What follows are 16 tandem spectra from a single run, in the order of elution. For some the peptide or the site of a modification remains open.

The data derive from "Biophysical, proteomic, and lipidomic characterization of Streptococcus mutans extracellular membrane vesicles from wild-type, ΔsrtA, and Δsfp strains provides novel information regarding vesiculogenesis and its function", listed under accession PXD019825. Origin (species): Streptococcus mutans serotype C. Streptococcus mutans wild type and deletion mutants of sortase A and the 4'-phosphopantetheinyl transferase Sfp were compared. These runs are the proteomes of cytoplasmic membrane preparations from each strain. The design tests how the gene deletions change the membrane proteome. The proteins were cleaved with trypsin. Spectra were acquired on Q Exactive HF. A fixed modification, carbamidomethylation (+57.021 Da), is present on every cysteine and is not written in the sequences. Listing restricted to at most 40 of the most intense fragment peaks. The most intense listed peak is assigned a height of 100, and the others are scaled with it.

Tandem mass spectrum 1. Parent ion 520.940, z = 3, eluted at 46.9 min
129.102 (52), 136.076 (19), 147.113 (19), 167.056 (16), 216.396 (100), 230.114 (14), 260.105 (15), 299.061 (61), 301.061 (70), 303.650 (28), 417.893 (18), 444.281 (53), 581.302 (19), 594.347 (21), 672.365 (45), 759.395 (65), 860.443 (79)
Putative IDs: {"TQGMAVITSNNPSLK": "90%"}
Modifications: none | Elemental formula: C65H113N19O23S | Protein's organism: Streptococcus mutans
Marked peaks: 129.102: y1-H2O, 147.113: y1, 230.114: b2, 260.105: internal GMA, 444.281: y4, 672.365: y6, 759.395: y7, 860.443: y8

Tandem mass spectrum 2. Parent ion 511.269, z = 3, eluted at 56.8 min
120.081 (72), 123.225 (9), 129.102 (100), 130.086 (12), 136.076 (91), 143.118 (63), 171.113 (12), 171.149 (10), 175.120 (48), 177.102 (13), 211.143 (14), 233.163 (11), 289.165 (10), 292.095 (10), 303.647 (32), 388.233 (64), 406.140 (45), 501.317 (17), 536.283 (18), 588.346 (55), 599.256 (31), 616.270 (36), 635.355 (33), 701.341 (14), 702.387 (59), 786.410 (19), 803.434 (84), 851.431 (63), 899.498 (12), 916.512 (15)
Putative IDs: {"SGM[Oxidation]NPLITNSLVNR": "99%"}
Modifications: oxidation on M3 | Elemental formula: C63H110N20O22S
Marked peaks: 175.120: y1, 211.143: internal PL, 289.165: y2, 292.095: b3, 388.233: y3, 406.140: b4, 501.317: y4, 588.346: y5, 599.256: b6-NH3, 616.270: b6, 702.387: y6, 786.410: y7-NH3, 803.434: y7, 899.498: y8-NH3, 916.512: y8

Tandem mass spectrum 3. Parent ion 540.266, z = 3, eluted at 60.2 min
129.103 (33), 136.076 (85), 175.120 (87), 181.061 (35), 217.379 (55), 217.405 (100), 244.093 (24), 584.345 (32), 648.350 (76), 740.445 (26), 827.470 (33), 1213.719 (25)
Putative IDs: {"ANGDELQSGVNM[Oxidation]LVR": "60%"}
Marked peaks: 175.120: y1, 648.350: y5, 740.445: y7-CH4SO, 827.470: y8-CH4SO

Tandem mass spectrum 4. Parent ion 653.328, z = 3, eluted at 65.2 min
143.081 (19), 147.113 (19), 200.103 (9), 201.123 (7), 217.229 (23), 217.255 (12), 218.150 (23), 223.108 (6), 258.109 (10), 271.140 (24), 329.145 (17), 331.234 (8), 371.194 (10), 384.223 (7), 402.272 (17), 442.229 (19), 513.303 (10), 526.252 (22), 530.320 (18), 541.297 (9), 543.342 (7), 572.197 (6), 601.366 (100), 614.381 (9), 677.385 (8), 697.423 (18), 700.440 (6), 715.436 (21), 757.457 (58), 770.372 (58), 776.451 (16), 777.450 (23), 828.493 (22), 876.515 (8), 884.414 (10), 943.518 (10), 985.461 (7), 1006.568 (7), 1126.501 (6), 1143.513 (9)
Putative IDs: {"AAADLVTGSNDDAGVAQAIAK": "90%"}
Modifications: none | Elemental formula: C81H136N24O32 | Protein's organism: Streptococcus mutans
Marked peaks: 143.081: b2, 147.113: y1, 200.103: internal AQ, 201.123: y2-NH3, 218.150: y2, 258.109: internal AAD, 271.140: internal AQA, 329.145: b4, 331.234: y3, 371.194: internal AADL, 384.223: internal AQAI, 402.272: y4, 442.229: b5, 513.303: y5-NH3, 541.297: b6, 601.366: y6, 700.440: y7, 757.457: y8, 828.493: y9, 943.518: y10
Probable co-eluting peptide: KTVTLATVGTTNPFSYEK, charge 3, m/z 653.01; its peaks: 526.252: y4, 715.436: b7, 770.372: y6, 884.414: y7, 985.461: y8

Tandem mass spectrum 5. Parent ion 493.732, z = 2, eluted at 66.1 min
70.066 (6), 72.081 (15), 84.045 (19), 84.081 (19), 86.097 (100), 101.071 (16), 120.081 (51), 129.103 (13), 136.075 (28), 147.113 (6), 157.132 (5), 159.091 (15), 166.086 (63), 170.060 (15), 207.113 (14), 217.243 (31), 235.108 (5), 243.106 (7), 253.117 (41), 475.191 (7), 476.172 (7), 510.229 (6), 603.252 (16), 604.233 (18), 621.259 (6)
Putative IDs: {"QSYNQISF": "90%"}
Modifications: none | Elemental formula: C44H63N11O15
Marked peaks: 84.045: immonium Q-NH3, 86.097: immonium L/I, 101.071: a1, 120.081: immonium F, 136.075: immonium Y, 166.086: y1, 235.108: y2-H2O, 243.106: internal NQ, 253.117: y2, 475.191: b4-H2O, 476.172: b4-NH3, 603.252: b5-H2O, 604.233: b5-NH3, 621.259: b5

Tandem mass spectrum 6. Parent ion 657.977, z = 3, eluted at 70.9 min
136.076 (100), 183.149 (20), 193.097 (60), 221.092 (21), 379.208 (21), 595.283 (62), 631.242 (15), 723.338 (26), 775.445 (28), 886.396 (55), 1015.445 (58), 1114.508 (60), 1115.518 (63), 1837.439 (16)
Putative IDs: {"GYAQNNPIVEYQSEGFR": "90%"}
Modifications: none | Elemental formula: C87H126N24O29 | Protein's organism: Streptococcus mutans
Marked peaks: 136.076: immonium Y, 193.097: a2, 221.092: b2, 379.208: y3, 595.283: y5, 631.242: b6-NH3, 723.338: y6, 886.396: y7, 1015.445: y8, 1114.508: y9, 1115.518: y9 M+1

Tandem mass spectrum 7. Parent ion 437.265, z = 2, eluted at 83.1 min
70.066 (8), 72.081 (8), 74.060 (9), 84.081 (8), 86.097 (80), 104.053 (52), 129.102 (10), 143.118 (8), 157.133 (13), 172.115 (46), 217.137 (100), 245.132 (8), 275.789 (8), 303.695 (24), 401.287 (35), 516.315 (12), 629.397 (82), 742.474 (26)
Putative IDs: {"MILDILR": "99%"}
Modifications: none | Elemental formula: C39H72N10O10S | Protein's organism: Streptococcus mutans
Marked peaks: 86.097: immonium L/I, 104.053: immonium M, 217.137: a2, 245.132: b2, 401.287: y3, 516.315: y4, 629.397: y5, 742.474: y6

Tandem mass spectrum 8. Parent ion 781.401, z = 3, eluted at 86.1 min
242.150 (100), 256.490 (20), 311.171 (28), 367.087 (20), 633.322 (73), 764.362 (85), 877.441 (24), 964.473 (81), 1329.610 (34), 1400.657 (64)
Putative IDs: {"GALVSIDTGKATTYSIMSIEER": "90%"}
Modifications: none | Elemental formula: C100H168N26O36S | Protein's organism: Streptococcus mutans
Marked peaks: 242.150: b3, 633.322: y5, 764.362: y6, 877.441: y7, 964.473: y8, 1329.610: y11, 1400.657: y12

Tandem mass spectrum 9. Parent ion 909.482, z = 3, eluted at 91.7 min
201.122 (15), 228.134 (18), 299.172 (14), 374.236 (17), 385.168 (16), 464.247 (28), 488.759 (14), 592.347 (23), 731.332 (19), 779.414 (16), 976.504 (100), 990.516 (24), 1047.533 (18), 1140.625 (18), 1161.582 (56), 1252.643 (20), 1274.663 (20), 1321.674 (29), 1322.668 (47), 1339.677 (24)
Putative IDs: {"KYVGLNLSDYVSIINAPTADKPYGK": "90%"}
Modifications: none | Elemental formula: C125H196N30O38 | Protein's organism: Streptococcus mutans
Marked peaks: 201.122: internal LS, 228.134: internal LN, 385.168: internal PTAD, 464.247: y4, 488.759: y9(2+), 592.347: y5, 976.504: y9, 990.516: b9, 1047.533: y10, 1161.582: y11, 1252.643: b11, 1274.663: y12, 1321.674: b12-H2O, 1322.668: b12-NH3, 1339.677: b12

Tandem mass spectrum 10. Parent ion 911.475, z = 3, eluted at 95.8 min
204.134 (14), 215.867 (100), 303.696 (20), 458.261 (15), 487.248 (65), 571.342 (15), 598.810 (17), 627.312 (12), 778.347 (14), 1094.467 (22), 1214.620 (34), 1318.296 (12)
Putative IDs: {"DTLKIPSDVTSGIVVLSTQSGM[Oxidation]PADGK": "90%"}
Modifications: oxidation on M22 | Elemental formula: C116H198N30O43S | Protein's organism: Streptococcus mutans
Marked peaks: 204.134: y2, 458.261: b4, 487.248: y5, 571.342: b5, 598.810: b12-H2O(2+), 778.347: y8, 1094.467: y11, 1214.620: b12

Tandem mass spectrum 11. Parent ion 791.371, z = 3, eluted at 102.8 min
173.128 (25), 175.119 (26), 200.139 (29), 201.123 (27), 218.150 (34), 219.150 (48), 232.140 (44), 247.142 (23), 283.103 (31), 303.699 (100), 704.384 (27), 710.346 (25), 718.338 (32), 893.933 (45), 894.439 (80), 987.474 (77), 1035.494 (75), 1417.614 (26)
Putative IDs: {"SIETVEVSGTTSQDLAEM[Oxidation]M[Oxidation]VGR": "60%"}
Marked peaks: 173.128: a2, 175.119: y1, 201.123: b2, 232.140: y2, 1417.614: b14-NH3

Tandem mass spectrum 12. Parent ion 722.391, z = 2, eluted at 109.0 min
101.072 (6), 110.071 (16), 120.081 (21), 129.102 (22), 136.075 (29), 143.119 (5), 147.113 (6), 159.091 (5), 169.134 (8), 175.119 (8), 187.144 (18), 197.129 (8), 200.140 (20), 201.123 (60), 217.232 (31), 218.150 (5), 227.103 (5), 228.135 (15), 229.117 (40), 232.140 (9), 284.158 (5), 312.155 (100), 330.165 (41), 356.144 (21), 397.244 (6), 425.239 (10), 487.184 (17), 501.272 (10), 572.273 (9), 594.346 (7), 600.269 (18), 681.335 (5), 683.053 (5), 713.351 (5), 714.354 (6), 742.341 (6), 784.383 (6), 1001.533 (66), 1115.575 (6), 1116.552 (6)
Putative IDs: {"DLTIPEEMLLAAK": "90%"}
Modifications: none | Elemental formula: C64H110N14O21S | Protein's organism: Streptococcus mutans
Marked peaks: 129.102: y1-H2O, 147.113: y1, 200.140: y2-H2O, 201.123: a2, 218.150: y2, 227.103: internal PE, 229.117: b2, 312.155: b3-H2O, 330.165: b3, 356.144: internal PEE, 425.239: b4-H2O, 487.184: internal PEEM, 501.272: y9(2+), 600.269: internal PEEML, 713.351: internal PEEMLL, 1001.533: y9

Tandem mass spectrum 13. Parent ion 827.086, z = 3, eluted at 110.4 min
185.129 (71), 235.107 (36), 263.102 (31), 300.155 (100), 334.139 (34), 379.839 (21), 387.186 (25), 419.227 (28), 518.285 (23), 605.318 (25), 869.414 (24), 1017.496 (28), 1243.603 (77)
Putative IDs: {"LADFAGASDIFKGGFITYSIEEK": "90%"}
Modifications: none | Elemental formula: C115H171N25O36 | Protein's organism: Streptococcus mutans
Marked peaks: 185.129: b2, 235.107: internal DF-CO, 263.102: internal DF, 300.155: b3, 334.139: internal ADF, 387.186: y3-H2O, 419.227: internal GFIT, 518.285: y4, 605.318: y5, 869.414: y7, 1243.603: y11

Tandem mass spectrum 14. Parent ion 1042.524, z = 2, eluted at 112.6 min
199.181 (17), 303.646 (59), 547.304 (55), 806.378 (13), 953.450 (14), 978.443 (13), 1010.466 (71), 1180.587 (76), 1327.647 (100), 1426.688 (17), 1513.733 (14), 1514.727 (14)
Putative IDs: {"LLENTSVFGLGFSGDGAMLR": "90%"}
Modifications: none | Elemental formula: C92H146N24O29S | Protein's organism: Streptococcus mutans
Marked peaks: 199.181: a2, 547.304: y5, 806.378: y8, 953.450: y9, 1010.466: y10, 1180.587: y12, 1327.647: y13, 1426.688: y14, 1513.733: y15, 1514.727: y15 M+1

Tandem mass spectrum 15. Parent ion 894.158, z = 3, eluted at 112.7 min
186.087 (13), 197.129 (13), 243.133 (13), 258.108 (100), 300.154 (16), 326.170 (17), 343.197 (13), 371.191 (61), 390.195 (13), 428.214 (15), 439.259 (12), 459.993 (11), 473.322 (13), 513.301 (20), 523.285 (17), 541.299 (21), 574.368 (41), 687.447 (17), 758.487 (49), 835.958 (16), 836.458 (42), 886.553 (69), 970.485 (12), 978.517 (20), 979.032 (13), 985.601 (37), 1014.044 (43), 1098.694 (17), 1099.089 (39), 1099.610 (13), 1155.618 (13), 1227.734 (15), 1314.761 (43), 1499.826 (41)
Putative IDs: {"AGEIIGIAGIDGNGQSELVQAITGLRK": "99%"}
Modifications: none | Elemental formula: C115H198N34O39 | Protein's organism: Streptococcus mutans
Marked peaks: 186.087: internal GQ, 243.133: internal EI, 258.108: b3, 300.154: internal GEI, 343.197: a4, 371.191: b4, 473.322: y4, 513.301: a6, 523.285: b6-H2O, 541.299: b6, 574.368: y5, 687.447: y6, 758.487: y7, 835.958: y16(2+), 886.553: y8, 978.517: y19(2+), 985.601: y9, 1014.044: y20(2+), 1098.694: y10, 1099.089: y22(2+), 1155.618: y23(2+), 1227.734: y11, 1314.761: y12, 1499.826: y14

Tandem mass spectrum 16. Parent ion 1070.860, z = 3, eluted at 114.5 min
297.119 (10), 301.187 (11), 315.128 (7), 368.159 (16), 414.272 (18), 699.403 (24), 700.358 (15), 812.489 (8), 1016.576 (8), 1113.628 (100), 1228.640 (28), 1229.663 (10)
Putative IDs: {"EANAFADYTEVKDTEGAAVDPGFLGLDIGPK": "90%"}
Modifications: none | Elemental formula: C143H216N34O50 | Protein's organism: Streptococcus mutans
Marked peaks: 297.119: b3-H2O, 301.187: y3, 315.128: b3, 368.159: b4-H2O, 414.272: y4, 699.403: y7, 812.489: y8, 1016.576: y10, 1113.628: y11